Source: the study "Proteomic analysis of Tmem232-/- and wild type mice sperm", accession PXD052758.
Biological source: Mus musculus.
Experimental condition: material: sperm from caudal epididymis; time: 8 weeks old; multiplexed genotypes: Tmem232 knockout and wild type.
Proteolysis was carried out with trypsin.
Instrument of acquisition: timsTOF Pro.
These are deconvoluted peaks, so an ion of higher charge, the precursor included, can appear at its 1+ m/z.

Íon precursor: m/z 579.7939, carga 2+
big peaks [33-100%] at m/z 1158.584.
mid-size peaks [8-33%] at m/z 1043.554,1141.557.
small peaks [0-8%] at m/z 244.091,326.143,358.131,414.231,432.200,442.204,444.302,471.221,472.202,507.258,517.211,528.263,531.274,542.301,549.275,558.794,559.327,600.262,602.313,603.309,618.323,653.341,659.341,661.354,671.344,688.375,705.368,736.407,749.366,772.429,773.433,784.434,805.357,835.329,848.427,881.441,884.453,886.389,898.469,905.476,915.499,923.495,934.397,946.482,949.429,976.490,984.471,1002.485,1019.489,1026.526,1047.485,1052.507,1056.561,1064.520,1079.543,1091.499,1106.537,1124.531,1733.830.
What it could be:
1. DQNLEDLRR [99%]
Modified residues: none
Calculated monoisotopic mass: 1157.5789 Da
Precursor error: -4.9 ppm
Explained intensity: 63%
Cleavages seen: 7 of 8
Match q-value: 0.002
Precursor neutral mass: 1157.573 Da
Termini: one end was not made by the enzyme
Peaks accounted for: b2+ at 244.091, b3+ at 358.131, y3+ at 444.302, b4+ at 471.221, internal-NLED at 472.202, y4-NH3+ at 542.301, y4+ at 559.327, b5+ at 600.262, y5-NH3+ at 671.344, y5+ at 688.375, y6-NH3+ at 784.434, y7-NH3+ at 898.469, y7+ at 915.499, b8+ at 984.471, y8-NH3+ at 1026.526, y8+ at 1043.554, parent+ at 1158.584